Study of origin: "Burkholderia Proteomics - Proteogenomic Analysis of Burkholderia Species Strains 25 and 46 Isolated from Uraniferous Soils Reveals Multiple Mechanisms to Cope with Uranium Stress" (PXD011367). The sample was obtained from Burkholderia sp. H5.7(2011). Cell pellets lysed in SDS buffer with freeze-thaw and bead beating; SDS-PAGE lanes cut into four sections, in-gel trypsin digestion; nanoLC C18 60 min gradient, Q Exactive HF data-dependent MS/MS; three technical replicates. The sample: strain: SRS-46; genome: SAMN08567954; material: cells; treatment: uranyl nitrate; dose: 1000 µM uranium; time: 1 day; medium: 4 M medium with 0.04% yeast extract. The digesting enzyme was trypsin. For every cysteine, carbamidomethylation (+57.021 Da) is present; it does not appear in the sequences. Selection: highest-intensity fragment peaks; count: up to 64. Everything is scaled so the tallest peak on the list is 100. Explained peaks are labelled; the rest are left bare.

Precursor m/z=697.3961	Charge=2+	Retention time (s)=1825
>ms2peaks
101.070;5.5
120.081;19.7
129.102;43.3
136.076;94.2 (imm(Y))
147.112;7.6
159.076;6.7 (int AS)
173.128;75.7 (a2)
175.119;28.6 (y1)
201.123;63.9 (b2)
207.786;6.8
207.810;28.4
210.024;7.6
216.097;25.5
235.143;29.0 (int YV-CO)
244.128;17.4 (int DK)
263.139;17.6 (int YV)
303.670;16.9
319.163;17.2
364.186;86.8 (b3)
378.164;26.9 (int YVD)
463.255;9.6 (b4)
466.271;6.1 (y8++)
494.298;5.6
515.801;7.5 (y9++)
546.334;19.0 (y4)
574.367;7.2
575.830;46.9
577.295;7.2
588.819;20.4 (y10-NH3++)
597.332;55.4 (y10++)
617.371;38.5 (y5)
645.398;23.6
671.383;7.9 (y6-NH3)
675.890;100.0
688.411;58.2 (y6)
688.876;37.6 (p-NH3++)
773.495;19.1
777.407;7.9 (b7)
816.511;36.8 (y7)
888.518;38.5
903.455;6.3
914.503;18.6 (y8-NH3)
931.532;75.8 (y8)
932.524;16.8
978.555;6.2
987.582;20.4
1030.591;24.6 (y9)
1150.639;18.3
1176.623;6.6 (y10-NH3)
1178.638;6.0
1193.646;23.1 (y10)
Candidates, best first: {"SIYVDKAASLK[+43.0058]R": "90%"}
PTMs: carbamylation on K11; Formula: C61H104N18O19; Calculated mass: 1392.7725 Da; Precursor mass error: +3.7 ppm; Intensity explained: 64%; Bond coverage: 8 of 11; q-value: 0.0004; Protein match: Large ribosomal subunit protein uL22 (rplV, A0A081V0Y1); Order not shown by the fragments: S1-I2, S9-K11